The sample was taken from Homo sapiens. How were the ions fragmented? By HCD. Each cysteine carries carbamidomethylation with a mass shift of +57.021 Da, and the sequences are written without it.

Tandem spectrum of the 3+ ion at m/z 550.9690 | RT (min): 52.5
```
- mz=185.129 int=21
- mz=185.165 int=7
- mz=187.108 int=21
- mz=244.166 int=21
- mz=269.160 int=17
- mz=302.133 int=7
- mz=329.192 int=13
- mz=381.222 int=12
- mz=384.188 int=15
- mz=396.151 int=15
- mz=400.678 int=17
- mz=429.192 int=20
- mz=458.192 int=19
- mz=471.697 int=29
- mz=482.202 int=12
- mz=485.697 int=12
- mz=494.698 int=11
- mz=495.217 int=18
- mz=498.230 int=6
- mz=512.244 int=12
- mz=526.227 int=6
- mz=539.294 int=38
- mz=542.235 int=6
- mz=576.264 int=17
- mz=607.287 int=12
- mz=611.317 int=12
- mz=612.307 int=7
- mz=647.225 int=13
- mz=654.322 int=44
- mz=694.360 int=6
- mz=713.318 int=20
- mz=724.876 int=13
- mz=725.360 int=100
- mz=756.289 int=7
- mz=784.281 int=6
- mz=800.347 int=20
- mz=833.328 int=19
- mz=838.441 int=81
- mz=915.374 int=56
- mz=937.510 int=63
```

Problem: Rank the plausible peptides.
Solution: ALQGGTSVVIAN(+0.98)GTHPK
Assignment confidence: confident
Alternative assignments: -

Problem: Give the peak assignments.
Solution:
* 185.13 = b2
* 187.11 = internal SV
* 244.17 = y2
* 381.22 = y3
* 539.29 = y5
* 654.32 = y6
* 724.88 = y15-H2O²⁺
* 725.36 = y7
* 838.44 = y8
* 937.51 = y9

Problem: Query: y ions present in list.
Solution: y2, y3, y5, y6, y7, y8 and y9.

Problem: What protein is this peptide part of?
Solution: Delta-1-pyrroline-5-carboxylate synthase (ALDH18A1, P54886), residues 318 to 334.